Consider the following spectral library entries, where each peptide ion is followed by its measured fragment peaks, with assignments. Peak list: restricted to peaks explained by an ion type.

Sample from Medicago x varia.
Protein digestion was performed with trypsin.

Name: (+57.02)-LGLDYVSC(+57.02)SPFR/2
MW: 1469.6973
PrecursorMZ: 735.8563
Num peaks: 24
120.081 174 immonium F
136.076 248 immonium Y
143.118 999 a1
169.097 42 int. VS-H2O
171.112 44 b1
175.119 86 y1
185.092 22 int. SP
187.107 22 int. VS
200.139 142 a2
228.134 597 b2
341.219 60 b3
402.213 46 y3-NH3
419.241 53 y3
456.246 287 b4
506.272 56 y4
591.313 62 a5
619.308 62 b5
666.301 66 y5
753.333 458 y6
852.402 315 y7
1015.465 347 y8
1130.494 396 y9
1243.583 186 y10
1300.602 381 y11
Confidence: 85%